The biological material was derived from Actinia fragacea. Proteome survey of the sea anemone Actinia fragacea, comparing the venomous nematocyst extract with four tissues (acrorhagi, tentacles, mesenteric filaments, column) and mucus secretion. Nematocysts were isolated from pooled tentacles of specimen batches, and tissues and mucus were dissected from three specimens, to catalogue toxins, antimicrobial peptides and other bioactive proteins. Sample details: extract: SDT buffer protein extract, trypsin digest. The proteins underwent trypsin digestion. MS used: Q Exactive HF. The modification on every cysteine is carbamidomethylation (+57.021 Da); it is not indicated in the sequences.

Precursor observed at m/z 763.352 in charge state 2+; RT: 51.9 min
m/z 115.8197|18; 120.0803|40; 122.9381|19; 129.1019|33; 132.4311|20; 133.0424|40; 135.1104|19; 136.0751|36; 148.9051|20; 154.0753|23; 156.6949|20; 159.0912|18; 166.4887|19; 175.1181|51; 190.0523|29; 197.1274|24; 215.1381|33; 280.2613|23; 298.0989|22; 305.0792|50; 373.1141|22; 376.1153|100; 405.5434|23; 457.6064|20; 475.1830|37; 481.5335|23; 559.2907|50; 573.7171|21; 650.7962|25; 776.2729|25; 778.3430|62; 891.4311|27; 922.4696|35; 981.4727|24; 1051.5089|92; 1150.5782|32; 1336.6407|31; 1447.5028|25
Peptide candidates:
- [Acetyl]-M[Oxidation]DAVEYSIGVNNR, 99%
Mods: acetylation on the N-terminus and oxidation on M1
Intensity explained: 44%
Bonds covered: 7 of 12
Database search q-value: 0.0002
Source protein: Plasminogen activator inhibitor 1 RNA-binding protein-like isoform X1 (LOC116301688, A0A6P8IIE3)
Location: 1-13
Order not fixed by the main ion series: Y6-I8, G9-N12
Fragment assignments:
  175.1181 y1
  559.2907 y5
  922.4696 y8
  1051.5089 y9
  1150.5782 y10
  1336.6407 y12
  190.0523 b1
  305.0792 b2
  376.1153 b3
  475.1830 b4
  136.0751 Y immonium